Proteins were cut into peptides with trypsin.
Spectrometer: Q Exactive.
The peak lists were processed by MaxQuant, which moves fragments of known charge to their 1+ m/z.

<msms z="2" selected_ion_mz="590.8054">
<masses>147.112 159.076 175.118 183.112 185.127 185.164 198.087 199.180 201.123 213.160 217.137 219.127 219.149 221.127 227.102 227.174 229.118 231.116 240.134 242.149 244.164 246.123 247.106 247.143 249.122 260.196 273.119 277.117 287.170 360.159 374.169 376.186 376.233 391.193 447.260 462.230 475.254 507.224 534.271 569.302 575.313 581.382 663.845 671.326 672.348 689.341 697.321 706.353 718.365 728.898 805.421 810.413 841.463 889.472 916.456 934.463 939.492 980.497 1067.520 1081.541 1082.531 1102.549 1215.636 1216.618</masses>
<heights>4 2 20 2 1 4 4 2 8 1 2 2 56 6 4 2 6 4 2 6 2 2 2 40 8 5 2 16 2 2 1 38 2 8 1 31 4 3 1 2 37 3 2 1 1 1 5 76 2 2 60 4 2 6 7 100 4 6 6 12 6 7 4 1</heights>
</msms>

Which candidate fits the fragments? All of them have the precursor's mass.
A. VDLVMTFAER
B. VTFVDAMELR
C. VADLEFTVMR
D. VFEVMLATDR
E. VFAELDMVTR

VFEVMLATDR, listed as D.

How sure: secure
Annotated peaks: 175.118 [y1] | 185.127 [int LA] | 201.123 [int EV-CO] | 219.149 [a2] | 229.118 [int EV] | 231.116 [int VM] | 247.143 [b2] | 249.122 [int FE-CO] | 273.119 [y2-NH3] | 277.117 [int FE] | 360.159 [int EVM] | 374.169 [y3-NH3] | 376.186 [b3] | 391.193 [y3] | 447.260 [a4] | 462.230 [y4] | 475.254 [b4] | 507.224 [int FEVM] | 575.313 [y5] | 706.353 [y6] | 805.421 [y7] | 916.456 [y8-H2O] | 934.463 [y8] | 1081.541 [y9]